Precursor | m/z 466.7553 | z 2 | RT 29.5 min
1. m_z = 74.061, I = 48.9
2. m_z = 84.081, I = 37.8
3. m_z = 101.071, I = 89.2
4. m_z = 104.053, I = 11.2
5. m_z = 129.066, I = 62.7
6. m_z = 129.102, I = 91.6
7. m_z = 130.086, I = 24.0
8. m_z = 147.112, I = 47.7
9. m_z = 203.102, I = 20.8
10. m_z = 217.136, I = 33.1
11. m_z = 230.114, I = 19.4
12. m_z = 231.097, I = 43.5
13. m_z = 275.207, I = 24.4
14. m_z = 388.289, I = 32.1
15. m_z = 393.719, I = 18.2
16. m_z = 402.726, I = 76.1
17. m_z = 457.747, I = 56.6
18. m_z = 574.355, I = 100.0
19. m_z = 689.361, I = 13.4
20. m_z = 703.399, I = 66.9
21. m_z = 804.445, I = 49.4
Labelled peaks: 74.06 -> immonium T, 84.08 -> immonium K-17, 101.07 -> a2, 129.07 -> b2, 129.10 -> y1-18, 130.09 -> y1-17, 147.11 -> y1, 203.10 -> internal TE-28, 230.11 -> b3, 231.10 -> internal TE, 275.21 -> y2, 388.29 -> y3, 393.72 -> y7-18(2+), 402.73 -> y7(2+), 457.75 -> precursor-18(2+), 574.36 -> y5, 703.40 -> y6, 804.45 -> y7
Top hit: GATEADLKK
Probability correct: 0.99
Formula: C39H69N11O15 | Cleavages seen: 6 of 8 | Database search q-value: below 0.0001 | Source protein: Chaperone protein DnaJ (dnaJ, Q88DU3) | Residues: 15-23 | Order taken from the database: G1-A2, A5-D6

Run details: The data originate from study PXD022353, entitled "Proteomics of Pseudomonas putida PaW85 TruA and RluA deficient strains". The sample material stems from Pseudomonas putida KT2440. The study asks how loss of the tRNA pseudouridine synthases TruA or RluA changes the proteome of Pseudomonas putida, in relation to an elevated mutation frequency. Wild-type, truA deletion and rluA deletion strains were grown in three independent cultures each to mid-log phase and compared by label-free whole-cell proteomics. The sample: strain: PaW85 (KT2440 isogenic); material: whole cells; genotype: truA deletion; medium: M9 glucose + casamino acids; time: mid-log phase. Proteolysis was carried out with trypsin. What were the spectra measured on? LTQ Orbitrap XL.